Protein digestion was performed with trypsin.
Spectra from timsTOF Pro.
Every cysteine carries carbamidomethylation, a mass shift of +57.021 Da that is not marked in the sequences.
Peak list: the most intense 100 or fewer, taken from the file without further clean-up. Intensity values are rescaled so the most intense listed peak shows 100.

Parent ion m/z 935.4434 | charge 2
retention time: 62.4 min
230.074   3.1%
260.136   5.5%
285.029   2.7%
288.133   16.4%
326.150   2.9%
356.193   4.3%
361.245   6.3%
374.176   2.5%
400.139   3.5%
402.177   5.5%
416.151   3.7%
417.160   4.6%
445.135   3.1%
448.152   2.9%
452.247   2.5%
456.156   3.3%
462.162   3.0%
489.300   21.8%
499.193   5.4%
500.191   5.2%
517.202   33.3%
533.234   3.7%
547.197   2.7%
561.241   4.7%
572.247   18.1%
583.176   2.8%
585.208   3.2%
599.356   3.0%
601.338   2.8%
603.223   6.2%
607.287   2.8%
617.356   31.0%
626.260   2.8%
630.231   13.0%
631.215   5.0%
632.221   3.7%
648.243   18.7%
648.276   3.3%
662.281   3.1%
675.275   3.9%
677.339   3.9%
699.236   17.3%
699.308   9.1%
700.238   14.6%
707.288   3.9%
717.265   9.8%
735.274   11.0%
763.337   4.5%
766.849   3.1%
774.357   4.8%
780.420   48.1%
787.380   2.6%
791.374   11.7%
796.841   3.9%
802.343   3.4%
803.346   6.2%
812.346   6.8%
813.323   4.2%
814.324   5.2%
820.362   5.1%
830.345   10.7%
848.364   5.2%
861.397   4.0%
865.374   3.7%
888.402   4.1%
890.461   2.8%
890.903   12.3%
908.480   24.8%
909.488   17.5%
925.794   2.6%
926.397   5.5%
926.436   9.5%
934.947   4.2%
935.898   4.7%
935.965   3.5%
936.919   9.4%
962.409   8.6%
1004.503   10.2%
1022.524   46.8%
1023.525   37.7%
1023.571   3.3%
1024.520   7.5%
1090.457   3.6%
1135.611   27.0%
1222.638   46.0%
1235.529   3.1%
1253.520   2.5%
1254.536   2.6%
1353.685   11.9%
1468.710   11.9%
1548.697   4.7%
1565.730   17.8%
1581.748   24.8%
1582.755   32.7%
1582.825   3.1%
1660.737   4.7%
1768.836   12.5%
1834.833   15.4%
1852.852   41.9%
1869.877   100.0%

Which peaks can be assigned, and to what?
361.245 → y3
489.300 → y4
617.356 → y5
780.420 → y6
908.480 → y7
1022.524 → y8
1135.611 → y9
1222.638 → y10
1353.685 → y11
677.339 → y11++
1468.710 → y12
1582.755 → y13
1768.836 → y14
288.133 → b2
402.177 → b3
517.202 → b4
648.243 → b5
735.274 → b6
848.364 → b7
962.409 → b8
1090.457 → b9
1253.520 → b10
599.356 → y5-H2O
890.461 → y7-H2O
1004.503 → y8-H2O
1565.730 → y13-NH3
499.193 → b4-H2O
630.231 → b5-H2O
631.215 → b5-NH3
717.265 → b6-H2O
830.345 → b7-H2O
1235.529 → b10-H2O
260.136 → a2
374.176 → a3
820.362 → a7
926.436 → p-H2O++
1869.877 → p
356.193 → int. INQ
448.152 → int. NDMS
547.197 → int. WNDM
632.221 → b5-NH3 isotope
909.488 → y7 isotope
1023.525 → y8 isotope
1024.520 → y8 2nd isotope

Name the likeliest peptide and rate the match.
TWNDMSINQYQQTLK (99%)

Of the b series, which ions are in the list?
b2, b3, b4, b5, b6, b7, b8, b9 and b10.